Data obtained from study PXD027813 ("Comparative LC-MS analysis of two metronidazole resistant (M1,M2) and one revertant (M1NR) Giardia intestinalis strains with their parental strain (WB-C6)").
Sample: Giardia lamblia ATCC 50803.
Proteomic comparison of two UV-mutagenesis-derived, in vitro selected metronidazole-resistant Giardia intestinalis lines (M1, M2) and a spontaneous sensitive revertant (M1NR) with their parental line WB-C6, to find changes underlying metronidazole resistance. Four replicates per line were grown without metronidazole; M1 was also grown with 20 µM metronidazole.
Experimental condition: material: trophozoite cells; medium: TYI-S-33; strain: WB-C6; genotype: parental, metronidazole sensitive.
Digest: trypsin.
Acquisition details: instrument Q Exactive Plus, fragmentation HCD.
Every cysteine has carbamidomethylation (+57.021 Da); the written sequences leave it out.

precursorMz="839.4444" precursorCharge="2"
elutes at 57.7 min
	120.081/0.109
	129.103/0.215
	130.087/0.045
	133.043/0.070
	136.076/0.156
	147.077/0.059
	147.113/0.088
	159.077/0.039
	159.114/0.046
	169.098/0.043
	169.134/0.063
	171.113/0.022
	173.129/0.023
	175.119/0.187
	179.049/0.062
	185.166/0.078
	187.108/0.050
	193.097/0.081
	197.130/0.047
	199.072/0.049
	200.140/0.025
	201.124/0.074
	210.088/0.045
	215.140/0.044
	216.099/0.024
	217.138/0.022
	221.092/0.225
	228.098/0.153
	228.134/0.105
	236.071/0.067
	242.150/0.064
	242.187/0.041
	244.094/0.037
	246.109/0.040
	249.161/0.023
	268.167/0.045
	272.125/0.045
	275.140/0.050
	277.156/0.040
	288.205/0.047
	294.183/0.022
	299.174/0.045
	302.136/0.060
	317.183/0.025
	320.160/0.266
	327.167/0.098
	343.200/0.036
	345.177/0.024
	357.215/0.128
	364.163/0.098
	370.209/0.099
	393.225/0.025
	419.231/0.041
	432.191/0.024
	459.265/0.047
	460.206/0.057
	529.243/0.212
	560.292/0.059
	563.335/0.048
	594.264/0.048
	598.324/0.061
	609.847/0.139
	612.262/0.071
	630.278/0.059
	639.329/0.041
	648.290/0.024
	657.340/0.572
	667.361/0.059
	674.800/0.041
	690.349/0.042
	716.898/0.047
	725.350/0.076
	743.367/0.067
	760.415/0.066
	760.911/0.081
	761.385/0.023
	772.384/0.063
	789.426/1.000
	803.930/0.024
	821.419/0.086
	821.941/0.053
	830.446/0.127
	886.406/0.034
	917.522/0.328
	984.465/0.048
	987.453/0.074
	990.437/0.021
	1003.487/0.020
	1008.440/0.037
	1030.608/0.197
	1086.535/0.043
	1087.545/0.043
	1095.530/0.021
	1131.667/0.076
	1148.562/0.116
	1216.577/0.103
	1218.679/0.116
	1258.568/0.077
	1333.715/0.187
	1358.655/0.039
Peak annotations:
y1 +R: 175.119
y3 +FA: 393.225
y5 +AV: 563.335
y7 +PE: 789.426
y8 +K: 917.522
y8^2: 459.265
y9 +L: 1030.608
y11 +ST: 1218.679
y11^2: 609.847
y12 +D: 1333.715
y12^2: 667.361
y13^2 +V: 716.898
y14^2 +S: 760.415
y15^2 +S: 803.930
b2 +AS: 159.077
b3 +S: 246.109
b4 +V: 345.177
b5 +D: 460.206
b7 +ST: 648.290
b3-H2O: 228.098
b4-H2O: 327.167
b7-H2O: 630.278
b8-H2O: 743.367
a4: 317.183
parent-H2O^2: 830.446
SVD internal: 302.136
imm(F): 120.081
y14^2 iso1: 760.911
Sequence: ASSVDSTLKPEAVFAR
Conf.: 99%
Other contenders: none in contention
PTMs: none
Formula: C73H120N20O25
Precursor mass error: +0.5 ppm
Share of listed intensity explained: 40%
Neutral mass: 1676.874 Da
Order not fixed by the main ion series: S6-T7, P10-E11, A12-V13, F14-A15